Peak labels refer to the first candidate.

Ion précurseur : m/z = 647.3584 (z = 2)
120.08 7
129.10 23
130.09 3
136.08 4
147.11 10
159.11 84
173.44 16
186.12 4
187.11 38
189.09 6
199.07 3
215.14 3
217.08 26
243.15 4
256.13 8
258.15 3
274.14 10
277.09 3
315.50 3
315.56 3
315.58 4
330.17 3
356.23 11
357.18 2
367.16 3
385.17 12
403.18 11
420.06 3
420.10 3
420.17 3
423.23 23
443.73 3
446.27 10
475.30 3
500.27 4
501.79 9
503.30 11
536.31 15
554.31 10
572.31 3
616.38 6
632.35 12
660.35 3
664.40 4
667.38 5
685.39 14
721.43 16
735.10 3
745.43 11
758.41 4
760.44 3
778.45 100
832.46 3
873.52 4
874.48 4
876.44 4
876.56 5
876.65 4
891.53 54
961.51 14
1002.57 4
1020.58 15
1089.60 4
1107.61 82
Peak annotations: 147.11 = y1 | 423.23 = y3 | 536.31 = y4 | 664.40 = y5 | 721.43 = y6 | 778.45 = y7 | 891.53 = y8 | 446.27 = y8^2 | 1020.58 = y9 | 1107.61 = y10 | 554.31 = y10^2 | 187.11 = b2 | 274.14 = b3 | 403.18 = b4 | 758.41 = b8 | 129.10 = y1-18 | 130.09 = y1-17 | 258.15 = y2-18 | 760.44 = y7-18 | 873.52 = y8-18 | 1002.57 = y9-18 | 501.79 = y9-18^2 | 1089.60 = y10-18 | 256.13 = b3-18 | 385.17 = b4-18 | 159.11 = a2 | 186.12 = int. GK | 189.09 = int. SE-28 | 199.07 = int. SE-18 | 217.08 = int. SE | 243.15 = int. GGK | 330.17 = int. SEI | 356.23 = int. IGGK | 357.18 = int. EIGG | 120.08 = F immonium
ID: SVSEIGGKIFEK
Match probability: 0.99
Other contenders: -
Formula: C58H96N14O19
Error: +3.6 ppm
Explained intensity: 80%
Protein: Protein sel-1 homolog 3 (SEL1L3, Q68CR1)
Residues: 529-540
Precursor neutral mass: 1292.702 Da

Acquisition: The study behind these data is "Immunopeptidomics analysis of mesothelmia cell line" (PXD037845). Derived from Homo sapiens. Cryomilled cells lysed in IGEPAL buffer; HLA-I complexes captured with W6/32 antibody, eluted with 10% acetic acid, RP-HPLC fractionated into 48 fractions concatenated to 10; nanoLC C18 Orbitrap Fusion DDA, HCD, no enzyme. These are peptides measured without any protease digest. Acquisition instrument: Orbitrap Fusion.